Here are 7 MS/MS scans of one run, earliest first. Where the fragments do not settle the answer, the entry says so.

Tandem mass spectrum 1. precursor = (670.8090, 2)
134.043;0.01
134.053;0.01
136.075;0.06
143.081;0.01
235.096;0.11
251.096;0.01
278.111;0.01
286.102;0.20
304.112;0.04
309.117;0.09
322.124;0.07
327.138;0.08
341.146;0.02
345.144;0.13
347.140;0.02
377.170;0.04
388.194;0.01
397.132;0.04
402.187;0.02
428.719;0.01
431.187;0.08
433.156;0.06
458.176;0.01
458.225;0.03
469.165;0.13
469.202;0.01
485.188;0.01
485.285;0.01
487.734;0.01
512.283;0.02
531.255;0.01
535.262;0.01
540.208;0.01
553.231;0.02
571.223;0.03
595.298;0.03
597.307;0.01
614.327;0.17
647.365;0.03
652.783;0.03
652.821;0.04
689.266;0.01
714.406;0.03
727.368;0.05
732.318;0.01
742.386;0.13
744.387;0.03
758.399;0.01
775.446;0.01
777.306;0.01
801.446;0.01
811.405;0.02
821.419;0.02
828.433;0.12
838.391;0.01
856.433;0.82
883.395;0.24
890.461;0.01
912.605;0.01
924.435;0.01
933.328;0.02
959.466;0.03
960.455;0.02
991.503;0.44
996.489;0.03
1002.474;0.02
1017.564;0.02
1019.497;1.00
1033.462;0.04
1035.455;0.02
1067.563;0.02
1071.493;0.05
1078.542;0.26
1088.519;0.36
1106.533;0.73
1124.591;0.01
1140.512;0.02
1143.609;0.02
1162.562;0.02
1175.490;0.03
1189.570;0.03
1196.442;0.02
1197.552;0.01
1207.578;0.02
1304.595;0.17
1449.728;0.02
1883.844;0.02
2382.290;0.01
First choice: (+42.01)-SSQIRQNYSTD [firm]
Elemental formula: C54H85N17O23 | Error: +2.3 ppm | Protein's organism: Homo sapiens
What each peak is:
134.043: y1
136.075: imm. Y
235.096: y2
278.111: int. NY
304.112: y3-18
322.124: y3
327.138: b3-18
345.144: b3
428.719: b7(2+)
458.225: b4
485.188: y4
485.285: int. SQIR
595.298: b10-18(2+)
597.307: b5-17
614.327: b5
742.386: b6
828.433: a7
856.433: b7
883.395: y7
991.503: a8
996.489: y8
1002.474: b8-17
1019.497: b8
1078.542: a9
1088.519: b9-18
1106.533: b9
1189.570: b10-18
1207.578: b10

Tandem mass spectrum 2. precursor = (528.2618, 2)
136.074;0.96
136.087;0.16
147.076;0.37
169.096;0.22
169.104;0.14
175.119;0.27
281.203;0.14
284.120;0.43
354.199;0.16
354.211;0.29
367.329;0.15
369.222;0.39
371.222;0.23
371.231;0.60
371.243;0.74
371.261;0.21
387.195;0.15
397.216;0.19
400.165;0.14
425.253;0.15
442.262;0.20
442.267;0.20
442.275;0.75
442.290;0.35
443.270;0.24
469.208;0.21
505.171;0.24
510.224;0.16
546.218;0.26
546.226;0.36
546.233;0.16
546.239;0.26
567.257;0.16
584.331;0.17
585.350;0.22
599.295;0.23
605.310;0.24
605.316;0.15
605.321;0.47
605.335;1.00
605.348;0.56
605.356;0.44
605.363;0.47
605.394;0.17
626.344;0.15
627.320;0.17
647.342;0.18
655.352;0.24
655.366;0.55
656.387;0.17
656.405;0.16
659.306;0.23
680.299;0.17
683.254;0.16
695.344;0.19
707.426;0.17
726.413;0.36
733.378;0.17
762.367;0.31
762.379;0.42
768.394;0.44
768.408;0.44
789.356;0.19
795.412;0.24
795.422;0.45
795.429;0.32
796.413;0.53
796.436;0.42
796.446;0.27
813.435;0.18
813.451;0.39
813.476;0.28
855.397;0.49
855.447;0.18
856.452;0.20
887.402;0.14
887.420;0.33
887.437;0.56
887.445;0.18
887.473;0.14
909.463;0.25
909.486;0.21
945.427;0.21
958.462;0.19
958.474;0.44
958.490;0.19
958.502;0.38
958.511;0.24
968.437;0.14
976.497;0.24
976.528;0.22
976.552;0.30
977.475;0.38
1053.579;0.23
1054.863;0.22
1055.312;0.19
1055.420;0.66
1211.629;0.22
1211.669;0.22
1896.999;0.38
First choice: PADIIHDFQ [good]
Elemental formula: C48H70N12O15 | Error: +0.7 ppm | Protein's organism: Homo sapiens
What each peak is:
147.076: y1
169.096: b2
284.120: b3
397.216: b4
546.233: y4
647.342: b6
659.306: y5
762.379: b7
887.420: y7
909.463: b8
958.462: y8

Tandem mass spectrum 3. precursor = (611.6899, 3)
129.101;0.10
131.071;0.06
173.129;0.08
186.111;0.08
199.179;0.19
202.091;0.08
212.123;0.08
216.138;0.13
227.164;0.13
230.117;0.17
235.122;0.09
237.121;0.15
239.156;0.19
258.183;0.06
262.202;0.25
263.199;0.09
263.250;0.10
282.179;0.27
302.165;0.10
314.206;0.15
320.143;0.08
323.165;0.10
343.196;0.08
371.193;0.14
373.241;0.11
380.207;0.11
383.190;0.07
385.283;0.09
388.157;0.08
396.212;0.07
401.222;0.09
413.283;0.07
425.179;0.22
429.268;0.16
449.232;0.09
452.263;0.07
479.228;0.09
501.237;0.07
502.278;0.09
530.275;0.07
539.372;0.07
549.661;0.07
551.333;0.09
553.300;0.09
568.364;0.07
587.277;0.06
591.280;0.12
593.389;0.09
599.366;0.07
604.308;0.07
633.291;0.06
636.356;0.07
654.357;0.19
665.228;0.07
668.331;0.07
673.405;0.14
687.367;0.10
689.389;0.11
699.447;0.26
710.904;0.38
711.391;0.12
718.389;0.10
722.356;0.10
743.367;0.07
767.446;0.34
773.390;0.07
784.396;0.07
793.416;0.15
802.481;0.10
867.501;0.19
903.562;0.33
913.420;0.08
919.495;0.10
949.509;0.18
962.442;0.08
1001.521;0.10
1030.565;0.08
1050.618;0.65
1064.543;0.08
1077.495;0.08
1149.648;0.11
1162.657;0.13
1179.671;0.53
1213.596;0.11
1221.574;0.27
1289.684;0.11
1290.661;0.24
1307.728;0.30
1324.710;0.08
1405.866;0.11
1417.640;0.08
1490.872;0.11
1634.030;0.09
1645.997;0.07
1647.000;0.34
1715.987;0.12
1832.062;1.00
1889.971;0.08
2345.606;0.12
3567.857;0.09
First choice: VSLLLQEFGFPRSKVL [firm]
Elemental formula: C87H141N21O22 | Error: -4.4 ppm | Protein's organism: Homo sapiens
What each peak is:
282.179: b3-18
314.206: int. SLL
371.193: int. LQE
385.283: a4
413.283: b4
429.268: y4-17
452.263: y8(2+)
549.661: y14(3+)
568.364: int. PRSKV
654.357: y11(2+)
699.447: y6
710.904: y12(2+)
767.446: y13(2+)
793.416: b14-17(2+)
867.501: y15(2+)
903.562: y8
1050.618: y9
1162.657: y10-17
1179.671: y10
1289.684: y11-18
1290.661: y11-17
1307.728: y11
1647.000: y14
1715.987: y15-18

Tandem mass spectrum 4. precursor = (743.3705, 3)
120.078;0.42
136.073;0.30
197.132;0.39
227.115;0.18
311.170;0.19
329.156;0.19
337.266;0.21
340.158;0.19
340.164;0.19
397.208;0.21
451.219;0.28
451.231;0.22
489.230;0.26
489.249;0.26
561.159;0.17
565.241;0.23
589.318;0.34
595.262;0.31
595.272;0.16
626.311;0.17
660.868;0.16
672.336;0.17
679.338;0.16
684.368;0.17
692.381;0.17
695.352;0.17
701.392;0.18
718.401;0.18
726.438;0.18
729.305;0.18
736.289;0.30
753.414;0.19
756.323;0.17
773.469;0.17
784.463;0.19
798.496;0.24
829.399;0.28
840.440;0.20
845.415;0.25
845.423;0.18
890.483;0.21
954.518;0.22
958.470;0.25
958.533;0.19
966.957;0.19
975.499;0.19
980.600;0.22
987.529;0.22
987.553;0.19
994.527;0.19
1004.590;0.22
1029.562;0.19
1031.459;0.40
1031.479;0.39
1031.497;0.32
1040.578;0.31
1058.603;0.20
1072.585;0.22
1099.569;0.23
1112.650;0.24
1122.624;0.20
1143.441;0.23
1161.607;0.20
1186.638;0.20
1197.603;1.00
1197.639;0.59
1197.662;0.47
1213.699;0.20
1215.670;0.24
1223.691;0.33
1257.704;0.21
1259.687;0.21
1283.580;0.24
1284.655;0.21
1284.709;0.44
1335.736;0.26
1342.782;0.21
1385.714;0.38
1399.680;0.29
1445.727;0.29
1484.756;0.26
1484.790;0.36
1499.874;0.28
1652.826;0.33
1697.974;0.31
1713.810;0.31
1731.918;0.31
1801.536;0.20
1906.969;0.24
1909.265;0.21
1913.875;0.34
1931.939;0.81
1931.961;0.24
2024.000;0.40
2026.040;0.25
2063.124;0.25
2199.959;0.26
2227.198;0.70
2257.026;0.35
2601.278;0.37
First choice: VPVPSFSDSDPAAIIHDFEKG [good]
Elemental formula: C101H150N24O33 | Error: +4.5 ppm | Protein's organism: Homo sapiens
What each peak is:
120.078: imm. F
197.132: b2
595.272: y5
829.399: b8
845.415: y7
958.470: y8
966.957: y18(2+)
1029.562: y9
1031.459: b10
1197.639: y11
1399.680: y13

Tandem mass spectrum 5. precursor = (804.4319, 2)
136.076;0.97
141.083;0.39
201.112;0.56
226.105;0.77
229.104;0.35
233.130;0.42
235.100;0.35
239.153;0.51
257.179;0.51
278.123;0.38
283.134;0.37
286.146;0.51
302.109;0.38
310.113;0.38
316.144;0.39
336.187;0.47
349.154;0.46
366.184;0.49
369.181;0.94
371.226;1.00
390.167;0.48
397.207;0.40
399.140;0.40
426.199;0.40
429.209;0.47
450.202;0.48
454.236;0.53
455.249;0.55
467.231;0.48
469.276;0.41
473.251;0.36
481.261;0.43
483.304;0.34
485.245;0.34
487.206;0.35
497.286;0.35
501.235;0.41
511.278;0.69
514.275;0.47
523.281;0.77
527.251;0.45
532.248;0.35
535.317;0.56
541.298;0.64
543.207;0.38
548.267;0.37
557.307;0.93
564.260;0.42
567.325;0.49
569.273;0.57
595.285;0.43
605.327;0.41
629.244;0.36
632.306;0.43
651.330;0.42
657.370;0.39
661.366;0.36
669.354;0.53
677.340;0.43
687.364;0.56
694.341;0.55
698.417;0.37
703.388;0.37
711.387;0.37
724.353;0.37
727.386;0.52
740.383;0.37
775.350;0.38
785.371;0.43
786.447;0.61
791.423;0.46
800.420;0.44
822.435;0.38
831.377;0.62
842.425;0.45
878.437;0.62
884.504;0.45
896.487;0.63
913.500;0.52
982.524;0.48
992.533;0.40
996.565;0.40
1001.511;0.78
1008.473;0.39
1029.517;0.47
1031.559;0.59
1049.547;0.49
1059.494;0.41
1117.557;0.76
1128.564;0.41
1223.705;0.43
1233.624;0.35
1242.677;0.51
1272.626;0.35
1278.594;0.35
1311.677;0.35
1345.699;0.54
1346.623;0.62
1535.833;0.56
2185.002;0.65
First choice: ESKTLGAVQIMNGLF [firm]
Elemental formula: C71H118N18O22S | Error: +6.4 ppm | Protein's organism: Homo sapiens
What each peak is:
336.187: y3
429.209: b4-17
514.275: b10(2+)
541.298: b5-18
564.260: y5-17
669.354: b7-18
677.340: y6-17
687.364: b7
694.341: y6
786.447: b8
822.435: y7
896.487: b9-18
992.533: y9
1049.547: y10
1272.626: b12
1311.677: b13-18

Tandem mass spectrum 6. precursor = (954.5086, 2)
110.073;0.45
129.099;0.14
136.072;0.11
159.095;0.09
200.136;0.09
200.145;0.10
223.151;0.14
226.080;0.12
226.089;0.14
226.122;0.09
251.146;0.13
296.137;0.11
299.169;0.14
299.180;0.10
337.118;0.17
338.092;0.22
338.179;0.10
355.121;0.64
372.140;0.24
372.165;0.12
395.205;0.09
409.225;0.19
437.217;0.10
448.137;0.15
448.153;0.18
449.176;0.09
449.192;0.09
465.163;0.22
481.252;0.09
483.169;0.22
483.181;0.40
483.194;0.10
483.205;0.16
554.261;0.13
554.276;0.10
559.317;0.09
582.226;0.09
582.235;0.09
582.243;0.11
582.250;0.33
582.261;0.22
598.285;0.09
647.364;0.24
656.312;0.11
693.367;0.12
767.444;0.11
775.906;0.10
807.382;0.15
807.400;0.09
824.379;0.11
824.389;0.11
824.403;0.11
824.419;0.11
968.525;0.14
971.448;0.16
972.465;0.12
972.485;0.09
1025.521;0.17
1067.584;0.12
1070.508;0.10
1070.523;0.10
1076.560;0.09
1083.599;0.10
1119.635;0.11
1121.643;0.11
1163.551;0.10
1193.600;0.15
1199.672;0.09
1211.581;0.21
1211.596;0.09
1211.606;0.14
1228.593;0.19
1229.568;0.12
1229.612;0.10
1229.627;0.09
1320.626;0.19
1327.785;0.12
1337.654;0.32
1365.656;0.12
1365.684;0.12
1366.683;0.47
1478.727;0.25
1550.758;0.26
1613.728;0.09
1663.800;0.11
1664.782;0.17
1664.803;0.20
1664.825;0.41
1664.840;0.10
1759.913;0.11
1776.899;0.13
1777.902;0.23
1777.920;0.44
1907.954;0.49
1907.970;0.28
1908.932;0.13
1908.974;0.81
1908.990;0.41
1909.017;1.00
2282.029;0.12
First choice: (-17.03)-QNEQVKNFVASHIANIL [firm]
Elemental formula: C85H134N24O26 | Error: +6.6 ppm | Protein's organism: Homo sapiens
What each peak is:
110.073: imm. H
226.080: b2
296.137: int. ASH
299.169: int. IAN
337.118: b3-18
338.092: b3-17
338.179: int. SHI
355.121: b3
395.205: int. VASH
465.163: b4-18
483.181: b4
554.261: a5
582.250: b5
767.444: y7
807.382: b7-17
824.389: b7
971.448: b8
972.465: b8 iso1
1067.584: y10-17
1070.523: b9
1211.581: b11-17
1228.593: b11
1229.612: b11 iso1
1337.654: a12
1365.656: b12
1478.727: b13
1663.800: b15
1664.782: b15 iso1
1664.803: b15 iso1
1759.913: b16-17
1776.899: b16
1777.902: b16 iso1
1907.970: prec
1908.990: prec iso1

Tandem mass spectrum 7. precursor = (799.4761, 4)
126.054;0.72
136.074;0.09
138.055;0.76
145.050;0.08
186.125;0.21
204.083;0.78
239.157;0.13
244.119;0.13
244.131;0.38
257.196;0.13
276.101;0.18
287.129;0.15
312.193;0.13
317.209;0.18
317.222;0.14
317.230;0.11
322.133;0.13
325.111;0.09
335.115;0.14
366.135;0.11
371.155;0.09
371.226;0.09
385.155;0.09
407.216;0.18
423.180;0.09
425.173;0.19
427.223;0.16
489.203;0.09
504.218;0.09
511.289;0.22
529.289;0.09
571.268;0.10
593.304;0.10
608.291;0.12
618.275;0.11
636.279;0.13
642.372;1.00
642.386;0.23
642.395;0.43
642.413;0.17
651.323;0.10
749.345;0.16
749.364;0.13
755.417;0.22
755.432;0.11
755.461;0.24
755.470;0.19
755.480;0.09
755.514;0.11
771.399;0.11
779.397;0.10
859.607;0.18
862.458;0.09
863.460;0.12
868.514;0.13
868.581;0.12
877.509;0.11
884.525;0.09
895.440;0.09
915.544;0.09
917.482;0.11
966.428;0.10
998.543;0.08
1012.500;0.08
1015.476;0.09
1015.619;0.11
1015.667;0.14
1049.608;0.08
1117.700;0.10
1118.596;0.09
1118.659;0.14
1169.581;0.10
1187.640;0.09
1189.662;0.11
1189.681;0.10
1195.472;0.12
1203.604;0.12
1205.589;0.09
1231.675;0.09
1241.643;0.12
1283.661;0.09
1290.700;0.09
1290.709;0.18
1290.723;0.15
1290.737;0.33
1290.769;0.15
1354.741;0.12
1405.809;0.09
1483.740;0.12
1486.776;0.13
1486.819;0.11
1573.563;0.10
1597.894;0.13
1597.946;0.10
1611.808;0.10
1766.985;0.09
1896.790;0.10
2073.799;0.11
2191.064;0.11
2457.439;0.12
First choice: none found

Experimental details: The sample under study is from Homo sapiens. The sample: run type: fraction series; strain: IHW09013; material: HLA-homozygous B lymphoblastoid cells; medium: RPMI with 15% fetal bovine serum and sodium pyruvate; extract: HLA-DQ-bound peptides (SPVL3 antibody affinity eluate); fraction: RP-HPLC fraction 26. The peptides were measured without protease digestion. Source instrument: TripleTOF 5600.